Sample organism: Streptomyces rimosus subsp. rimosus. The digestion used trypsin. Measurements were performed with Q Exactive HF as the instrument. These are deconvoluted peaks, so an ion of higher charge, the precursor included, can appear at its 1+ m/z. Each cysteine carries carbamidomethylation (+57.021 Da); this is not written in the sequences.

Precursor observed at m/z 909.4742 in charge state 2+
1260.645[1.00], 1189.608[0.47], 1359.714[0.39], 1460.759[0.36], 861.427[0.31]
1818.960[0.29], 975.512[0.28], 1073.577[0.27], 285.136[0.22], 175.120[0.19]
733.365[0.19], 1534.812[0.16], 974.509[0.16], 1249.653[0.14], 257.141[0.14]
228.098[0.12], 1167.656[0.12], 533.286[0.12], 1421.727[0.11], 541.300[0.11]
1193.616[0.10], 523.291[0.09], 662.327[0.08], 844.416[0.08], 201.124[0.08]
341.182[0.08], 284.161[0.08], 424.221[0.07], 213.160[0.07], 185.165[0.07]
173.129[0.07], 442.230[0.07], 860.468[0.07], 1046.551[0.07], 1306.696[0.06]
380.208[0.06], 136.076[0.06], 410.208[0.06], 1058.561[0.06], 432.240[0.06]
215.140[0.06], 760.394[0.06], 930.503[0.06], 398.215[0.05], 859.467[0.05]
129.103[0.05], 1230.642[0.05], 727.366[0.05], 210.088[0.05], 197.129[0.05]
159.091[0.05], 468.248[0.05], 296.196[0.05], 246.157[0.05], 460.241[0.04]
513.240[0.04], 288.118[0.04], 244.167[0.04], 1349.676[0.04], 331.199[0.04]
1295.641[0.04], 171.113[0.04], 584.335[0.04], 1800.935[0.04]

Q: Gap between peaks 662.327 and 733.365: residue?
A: The interval measures 71.038 and matches alanine (A), residue mass 71.037.

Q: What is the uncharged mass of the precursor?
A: Neutral mass = 2 × (m/z − 1.00728) = 1816.934 Da.

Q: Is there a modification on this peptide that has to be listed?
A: No reportable modification.

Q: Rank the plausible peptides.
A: GTSLTVADVLQAETWAR - near certain, 99%

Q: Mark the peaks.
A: [(861.43, "y7"), (1073.58, "y9"), (175.12, "y1"), (733.37, "y6"), (974.51, "y8"), (228.10, "b3-H2O"), (533.29, "y4"), (541.30, "b6-H2O"), (662.33, "y5"), (341.18, "b4-H2O"), (442.23, "b5-H2O"), (432.24, "y3"), (727.37, "b8-H2O"), (159.09, "imm(W)"), (246.16, "y2"), (460.24, "b5")]

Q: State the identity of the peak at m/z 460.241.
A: m/z 460.241 = b5; the first 5 residues (GTSLT), charge 1+.